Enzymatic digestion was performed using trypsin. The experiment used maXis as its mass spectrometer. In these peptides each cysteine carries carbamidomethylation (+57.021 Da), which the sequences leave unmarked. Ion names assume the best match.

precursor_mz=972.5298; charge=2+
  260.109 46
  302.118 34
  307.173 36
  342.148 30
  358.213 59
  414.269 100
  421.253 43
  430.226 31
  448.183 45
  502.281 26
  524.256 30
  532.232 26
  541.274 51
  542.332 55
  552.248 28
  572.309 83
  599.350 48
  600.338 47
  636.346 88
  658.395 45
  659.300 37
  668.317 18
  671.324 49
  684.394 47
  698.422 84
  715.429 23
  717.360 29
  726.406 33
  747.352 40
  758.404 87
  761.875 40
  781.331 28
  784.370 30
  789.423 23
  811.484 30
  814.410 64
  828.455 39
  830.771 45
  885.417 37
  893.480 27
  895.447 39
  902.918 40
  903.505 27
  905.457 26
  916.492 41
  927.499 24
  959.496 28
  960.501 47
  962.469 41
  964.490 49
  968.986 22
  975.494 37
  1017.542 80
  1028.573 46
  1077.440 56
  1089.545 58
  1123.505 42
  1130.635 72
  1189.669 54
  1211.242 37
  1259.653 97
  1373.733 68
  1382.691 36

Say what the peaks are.
414.27 is y4, 542.33 is y5, 599.35 is y6, 698.42 is y7, 916.49 is y9, 1017.54 is y10, 1130.64 is y11, 1259.65 is y12, 572.31 is b5, 1028.57 is b9, 358.21 is int. PFL, 600.34 is int. PFLIE

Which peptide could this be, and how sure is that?
DVPFLIELTAM(+15.99)VGQPGLK (high, 99%)

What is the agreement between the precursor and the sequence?
Calc. m/z 972.5292, error +0.6 ppm.